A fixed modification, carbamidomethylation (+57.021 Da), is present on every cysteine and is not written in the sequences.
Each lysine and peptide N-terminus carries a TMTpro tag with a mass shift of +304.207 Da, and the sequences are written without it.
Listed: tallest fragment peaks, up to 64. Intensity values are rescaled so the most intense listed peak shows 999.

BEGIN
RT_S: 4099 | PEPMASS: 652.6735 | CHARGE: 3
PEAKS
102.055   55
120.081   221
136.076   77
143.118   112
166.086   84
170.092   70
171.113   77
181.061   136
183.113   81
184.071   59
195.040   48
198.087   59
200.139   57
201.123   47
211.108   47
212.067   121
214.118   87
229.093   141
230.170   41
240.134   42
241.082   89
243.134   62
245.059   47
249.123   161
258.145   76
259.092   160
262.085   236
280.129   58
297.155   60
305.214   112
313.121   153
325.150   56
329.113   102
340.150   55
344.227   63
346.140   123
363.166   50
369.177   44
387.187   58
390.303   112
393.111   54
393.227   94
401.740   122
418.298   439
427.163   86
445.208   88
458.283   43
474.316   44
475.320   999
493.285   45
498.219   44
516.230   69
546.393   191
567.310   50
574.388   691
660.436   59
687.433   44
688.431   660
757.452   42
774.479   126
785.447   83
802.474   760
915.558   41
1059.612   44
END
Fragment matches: 166.09: y1 +F, 313.12: y2 +M(ox), 427.16: y3 +N, 418.30: b1 +L, 475.32: b2 +G, 574.39: b3 +V, 688.43: b4 +N, 802.47: b5 +N, 915.56: b6 +I, 1059.61: b8 +SG, 249.12: y2-CH4SO, 363.17: y3-CH4SO, 785.45: b5-NH3, 390.30: a1, 546.39: a3, 660.44: a4, 774.48: a5, 143.12: int GI-CO, 171.11: int GI, 183.11: int IS-H2O, 201.12: int IS, 214.12: int VN, 229.09: int NN, 240.13: int ISG-H2O, 241.08: int EE-H2O, 243.13: int IE, 258.15: int ISG, 259.09: int EE, 262.09: int NM(ox), 387.19: int SGIE, 102.06: immonium E, 120.08: immonium F, 305.21: intact tag
Top hit: LGVNNISGIEEVNM(ox)F (0.99)
Formula: C79[13C]7H139N19[15N]2O28S; Precursor error: -0.4 ppm; Backbone bonds with an ion: 10 of 14; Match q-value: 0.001; Protein: Transcription factor BTF3 (BTF3, P20290); Organism: Homo sapiens; Neutral mass: 1954.999 Da

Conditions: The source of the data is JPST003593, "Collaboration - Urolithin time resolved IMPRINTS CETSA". The origin of the sample is Homo sapiens. Digestion enzyme: trypsin. Acquisition: HCD on Q Exactive.